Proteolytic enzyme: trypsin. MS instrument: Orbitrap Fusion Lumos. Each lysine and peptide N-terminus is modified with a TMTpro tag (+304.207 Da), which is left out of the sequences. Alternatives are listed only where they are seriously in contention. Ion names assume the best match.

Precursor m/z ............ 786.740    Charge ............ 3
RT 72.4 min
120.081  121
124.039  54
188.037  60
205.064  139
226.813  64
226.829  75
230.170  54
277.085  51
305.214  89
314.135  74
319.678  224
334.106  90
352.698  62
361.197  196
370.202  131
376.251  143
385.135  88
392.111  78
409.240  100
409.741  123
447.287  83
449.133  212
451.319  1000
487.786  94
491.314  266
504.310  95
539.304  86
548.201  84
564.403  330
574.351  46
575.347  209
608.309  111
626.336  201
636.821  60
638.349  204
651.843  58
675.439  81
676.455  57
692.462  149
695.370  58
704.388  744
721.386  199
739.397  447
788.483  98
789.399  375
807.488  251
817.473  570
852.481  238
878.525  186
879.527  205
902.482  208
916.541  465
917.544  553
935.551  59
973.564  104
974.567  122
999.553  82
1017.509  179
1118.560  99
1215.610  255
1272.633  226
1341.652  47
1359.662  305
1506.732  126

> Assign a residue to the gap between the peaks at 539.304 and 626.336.
They sit 87.032 apart, and that matches serine (S) (residue mass 87.032).

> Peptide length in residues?
Its length is 18 residues.

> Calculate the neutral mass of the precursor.
2357.198 Da, the result of (m/z minus 1.00728) times 3.

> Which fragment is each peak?
539.30 = y4, 626.34 = y5, 789.40 = y6, 902.48 = y7, 1017.51 = y8, 1118.56 = y9, 1215.61 = y10, 608.31 = y10²⁺, 1272.63 = y11, 636.82 = y11²⁺, 1359.66 = y12, 1506.73 = y13, 491.31 = b2, 638.35 = b3, 739.40 = b4, 852.48 = b5, 999.55 = b6, 1341.65 = y12-H2O, 574.35 = b3-CH4SO, 721.39 = b4-H2O, 788.48 = b5-CH4SO, 935.55 = b6-CH4SO, 314.14 = int PTD, 120.08 = imm F, 305.21 = whole tag

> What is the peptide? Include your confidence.
SVM(+15.99)TLFSGPTDIYSHQVR
Confidence in the match: confident, 99%
Close rivals: none found
Further peaks fit a co-eluting peptide: AAGAELVGM(+15.99)EDLADQIK [z=3] - 447.29 = b2, 451.32 = y1, 504.31 = b3, 564.40 = y2, 575.35 = b4, 692.46 = y3, 704.39 = b5, 807.49 = y4, 817.47 = b6, 878.53 = y5, 916.54 = b7, 973.56 = b8